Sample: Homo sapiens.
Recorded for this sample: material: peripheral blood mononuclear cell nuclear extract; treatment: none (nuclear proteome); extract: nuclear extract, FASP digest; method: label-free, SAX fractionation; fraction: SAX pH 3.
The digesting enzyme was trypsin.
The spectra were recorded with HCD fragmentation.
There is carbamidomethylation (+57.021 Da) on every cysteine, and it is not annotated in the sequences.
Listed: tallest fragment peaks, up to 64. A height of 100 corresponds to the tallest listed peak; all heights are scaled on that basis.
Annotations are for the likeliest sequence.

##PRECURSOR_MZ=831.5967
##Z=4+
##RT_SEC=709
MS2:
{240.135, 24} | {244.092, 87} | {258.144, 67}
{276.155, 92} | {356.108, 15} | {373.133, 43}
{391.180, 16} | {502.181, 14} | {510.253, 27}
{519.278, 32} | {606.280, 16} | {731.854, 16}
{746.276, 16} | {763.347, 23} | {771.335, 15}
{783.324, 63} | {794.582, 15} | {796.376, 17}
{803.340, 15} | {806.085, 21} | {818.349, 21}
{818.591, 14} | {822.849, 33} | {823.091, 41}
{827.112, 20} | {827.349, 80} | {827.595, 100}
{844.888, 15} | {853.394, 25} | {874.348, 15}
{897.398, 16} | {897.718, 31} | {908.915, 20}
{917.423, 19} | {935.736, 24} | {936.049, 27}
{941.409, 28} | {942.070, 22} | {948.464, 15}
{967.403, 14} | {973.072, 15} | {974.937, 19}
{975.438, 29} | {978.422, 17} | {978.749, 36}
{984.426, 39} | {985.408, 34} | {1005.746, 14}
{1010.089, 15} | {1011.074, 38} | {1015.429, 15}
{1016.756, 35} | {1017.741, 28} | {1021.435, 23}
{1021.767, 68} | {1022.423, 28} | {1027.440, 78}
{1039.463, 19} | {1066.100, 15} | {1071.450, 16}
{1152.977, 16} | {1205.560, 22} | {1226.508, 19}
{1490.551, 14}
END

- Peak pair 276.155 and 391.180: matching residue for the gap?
  Observed 115.025, residue mass 115.027, matched to aspartate (D).

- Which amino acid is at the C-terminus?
  Residue: lysine (K).

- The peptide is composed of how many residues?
  28 residues.

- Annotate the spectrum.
  276.155: y2 +EK
391.180: y3 +D
519.278: y4 +K
763.347: y6 +ED
948.464: y8 +GK
510.253: y9++ +A
1205.560: y11 +GE
731.854: y13++ +EK
796.376: y14++ +E
853.394: y15++ +N
917.423: y16++ +Q
974.937: y17++ +D
1039.463: y18++ +E
941.409: y24+++
984.426: y25+++ +E
1027.440: y26+++ +E
244.092: b2 +NE
373.133: b3 +E
502.181: b4 +E
1490.551: b12
978.422: b25+++
1016.756: b26+++ +D
258.144: y2-H2O
844.888: y15-NH3++
908.915: y16-NH3++
1152.977: y20-NH3++
356.108: b3-NH3
827.112: parent-H2O++++
827.349: parent-NH3++++
827.595: parent-NH3++++ isotope
975.438: y17++ isotope
978.749: b25+++ isotope

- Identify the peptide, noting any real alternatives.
  NEEEDQKEDEEDQNEEKGEAGKEDKDEK [90%]

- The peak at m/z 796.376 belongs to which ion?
  The signal at m/z 796.376 is annotated y14++: the last 14 residues (EEKGEAGKEDKDEK), charge 2+.

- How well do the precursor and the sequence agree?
  We calculate m/z 831.6002, so the error is -4.2 ppm.